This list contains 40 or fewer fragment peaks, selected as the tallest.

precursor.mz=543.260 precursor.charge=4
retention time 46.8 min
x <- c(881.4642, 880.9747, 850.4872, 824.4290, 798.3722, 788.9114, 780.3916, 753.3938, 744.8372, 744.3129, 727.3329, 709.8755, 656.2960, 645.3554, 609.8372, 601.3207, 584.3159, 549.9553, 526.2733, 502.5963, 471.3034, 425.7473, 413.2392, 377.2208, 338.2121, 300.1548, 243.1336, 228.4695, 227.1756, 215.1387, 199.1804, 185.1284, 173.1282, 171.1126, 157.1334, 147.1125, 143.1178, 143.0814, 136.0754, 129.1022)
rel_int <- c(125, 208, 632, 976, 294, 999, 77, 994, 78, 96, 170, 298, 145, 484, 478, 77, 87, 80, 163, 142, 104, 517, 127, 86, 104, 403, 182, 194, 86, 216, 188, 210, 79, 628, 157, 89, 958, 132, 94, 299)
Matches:
  VHTFVVDCSNREDIYSSAK, low, 60%
Observed mass: 2169.011 Da
Marked peaks: 129.1022 [y1-18]; 136.0754 [immonium Y]; 147.1125 [y1]; 243.1336 [b4^2]; 584.3159 [b5]; 744.3129 [y13^2]; 780.3916 [b7-18]
Probable co-eluting peptide: GLELLAASEAPRDPPGQAKPR (4+, m/z 544.05): 171.1126 [b2]; 300.1548 [b3]; 413.2392 [b4]; 471.3034 [y4]; 850.4872 [y8]

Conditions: In terms of species, the sample is from Homo sapiens. The sample: strain: HEK-293T; material: nuclear extract; extract: mNeonGreen-Trap immunoprecipitation. The sample was digested using trypsin. Fragmentation was carried out by HCD, with Orbitrap Exploris 480 as the instrument.